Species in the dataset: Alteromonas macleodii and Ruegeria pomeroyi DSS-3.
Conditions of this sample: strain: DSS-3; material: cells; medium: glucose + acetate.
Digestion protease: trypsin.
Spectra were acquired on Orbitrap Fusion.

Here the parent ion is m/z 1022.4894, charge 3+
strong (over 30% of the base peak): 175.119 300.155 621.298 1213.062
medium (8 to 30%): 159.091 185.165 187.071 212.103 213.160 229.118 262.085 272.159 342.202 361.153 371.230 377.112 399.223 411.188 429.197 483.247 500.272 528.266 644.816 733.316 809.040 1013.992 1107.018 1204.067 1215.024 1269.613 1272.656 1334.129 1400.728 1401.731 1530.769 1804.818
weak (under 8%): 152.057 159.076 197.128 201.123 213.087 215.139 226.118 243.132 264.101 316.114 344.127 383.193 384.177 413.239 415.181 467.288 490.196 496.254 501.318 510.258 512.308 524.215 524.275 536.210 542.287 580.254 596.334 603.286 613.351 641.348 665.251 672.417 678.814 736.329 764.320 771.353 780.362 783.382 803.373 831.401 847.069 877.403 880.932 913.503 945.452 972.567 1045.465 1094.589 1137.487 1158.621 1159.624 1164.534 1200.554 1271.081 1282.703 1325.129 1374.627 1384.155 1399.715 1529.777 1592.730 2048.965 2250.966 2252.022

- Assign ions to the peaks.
  - 159.08: a2
- 175.12: y1
- 185.17: int LV-CO
- 187.07: b2
- 201.12: int VE-CO
- 213.09: int PD
- 213.16: int LV
- 215.14: int EL-CO
- 229.12: int VE
- 243.13: int EL
- 272.16: a3
- 300.16: b3
- 342.20: int ELV
- 371.23: a4
- 383.19: int IPDG
- 399.22: b4
- 496.25: y8++
- 500.27: a5
- 510.26: b5-H2O
- 528.27: b5
- 536.21: int PDGEH
- 603.29: y5-H2O
- 613.35: a6
- 621.30: y5
- 641.35: b6
- 644.82: y11++
- 665.25: int PDGEHE
- 736.33: y6
- 831.40: y14++
- 880.93: y15++
- 945.45: y16++
- 1013.99: y17++
- 1107.02: y19++
- 1164.53: y20++
- 1200.55: y10-NH3
- 1204.07: y21-H2O++
- 1213.06: y21++
- 1269.61: y22++
- 1325.13: y23-H2O++
- 1334.13: y23++
- 1374.63: y24-H2O++

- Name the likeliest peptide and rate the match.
  GELVEIPDGEHEVLMEAPEVRDPAYDR (99%)

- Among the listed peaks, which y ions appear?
  y1, y5, y6, y8, y11, y14, y15, y16, y17, y19, y20, y21, y22 and y23.

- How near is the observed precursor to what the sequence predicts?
  Theoretical m/z 1022.4889; mass error +0.5 ppm.

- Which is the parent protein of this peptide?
  Hydrolase, alpha/beta fold family (SPO1414, Q5LTK0, Ruegeria pomeroyi), residues 279 to 305.

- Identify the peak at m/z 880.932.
  m/z 880.932 is assigned as y15++, that is, the last 15 residues (VLMEAPEVRDPAYDR), charge 2+.